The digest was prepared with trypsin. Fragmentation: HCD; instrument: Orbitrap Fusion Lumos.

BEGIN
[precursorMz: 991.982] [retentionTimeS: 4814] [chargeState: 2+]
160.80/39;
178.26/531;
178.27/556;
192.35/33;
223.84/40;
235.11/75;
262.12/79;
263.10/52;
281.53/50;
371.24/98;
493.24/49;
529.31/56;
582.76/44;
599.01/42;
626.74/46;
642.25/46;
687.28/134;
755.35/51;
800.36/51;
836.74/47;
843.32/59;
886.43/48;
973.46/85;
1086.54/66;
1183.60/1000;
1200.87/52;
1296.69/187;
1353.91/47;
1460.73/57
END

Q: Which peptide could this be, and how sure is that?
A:
  DFFNYLPLSNQDSAPVR - 99%

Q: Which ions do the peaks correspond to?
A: 371.24 (y3 +PVR), 529.31 (y5 +SA), 886.43 (y8 +NQD), 973.46 (y9 +S), 1086.54 (y10 +L), 1183.60 (y11 +P), 1296.69 (y12 +L), 263.10 (b2 +DF), 687.28 (b5 +FNY), 800.36 (b6 +L), 235.11 (a2), 262.12 (FN internal)

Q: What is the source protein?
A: Propionyl-CoA carboxylase beta chain, mitochondrial (PCCB, A0A096MWL0, Papio anubis), residues 300 to 316.

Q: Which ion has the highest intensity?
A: Ion: y11. m/z: 1183.60. Corresponds to the last 11 residues (PLSNQDSAPVR), charge 1+.

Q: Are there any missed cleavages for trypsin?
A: No, none.

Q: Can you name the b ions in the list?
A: b2, b5 and b6.